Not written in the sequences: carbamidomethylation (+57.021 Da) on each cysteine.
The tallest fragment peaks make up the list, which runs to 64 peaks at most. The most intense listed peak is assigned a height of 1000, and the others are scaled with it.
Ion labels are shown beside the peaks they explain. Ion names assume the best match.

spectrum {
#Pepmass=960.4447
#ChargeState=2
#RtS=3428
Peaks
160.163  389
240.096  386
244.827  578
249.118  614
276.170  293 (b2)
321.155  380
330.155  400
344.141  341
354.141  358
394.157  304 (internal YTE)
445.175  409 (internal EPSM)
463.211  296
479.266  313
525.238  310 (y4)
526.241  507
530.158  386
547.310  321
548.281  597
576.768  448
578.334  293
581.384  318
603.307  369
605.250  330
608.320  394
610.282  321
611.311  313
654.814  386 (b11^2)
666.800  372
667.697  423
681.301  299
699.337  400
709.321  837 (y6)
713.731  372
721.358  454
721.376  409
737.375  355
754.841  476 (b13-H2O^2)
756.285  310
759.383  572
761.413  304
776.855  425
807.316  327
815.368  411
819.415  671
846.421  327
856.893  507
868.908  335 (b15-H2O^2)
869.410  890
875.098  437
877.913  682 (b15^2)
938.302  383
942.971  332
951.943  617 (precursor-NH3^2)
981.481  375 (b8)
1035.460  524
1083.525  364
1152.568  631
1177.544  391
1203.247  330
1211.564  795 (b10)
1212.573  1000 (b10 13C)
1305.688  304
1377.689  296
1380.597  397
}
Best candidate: FKPAYNPYTEPSMEVF
Conf.: high
PTMs: none
Formula: C91H126N18O26S
Error: -3.3 ppm
Cleavages seen: 6 of 15
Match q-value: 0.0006
Protein: Phenylalanine--tRNA ligase alpha subunit (FARSA, Q9Y285)
Position in protein: 405-420
Termini: one end was not made by the enzyme

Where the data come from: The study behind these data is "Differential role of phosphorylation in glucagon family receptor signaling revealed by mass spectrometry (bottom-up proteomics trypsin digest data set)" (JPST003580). Organism(s): Homo sapiens. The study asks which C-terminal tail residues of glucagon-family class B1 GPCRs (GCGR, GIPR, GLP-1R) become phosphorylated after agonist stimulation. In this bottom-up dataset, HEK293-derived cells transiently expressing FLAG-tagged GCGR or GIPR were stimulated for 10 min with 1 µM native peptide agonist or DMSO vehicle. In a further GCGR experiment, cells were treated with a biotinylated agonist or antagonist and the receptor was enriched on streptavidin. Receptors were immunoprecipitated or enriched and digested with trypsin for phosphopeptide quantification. FreeStyle 293-F lysates; anti-FLAG (or streptavidin) enrichment on AssayMap Bravo; reduction, alkylation, trypsin/Lys-C digest; nanoElute C18 80 min gradient on timsTOF Pro, DDA-PASEF and DIA-PASEF; Mascot search and Skyline quantification. Recorded for this sample: strain: FreeStyle 293-F; material: cells; treatment: vehicle (DMSO); time: 10 min. The protein sample was treated with trypsin for digestion.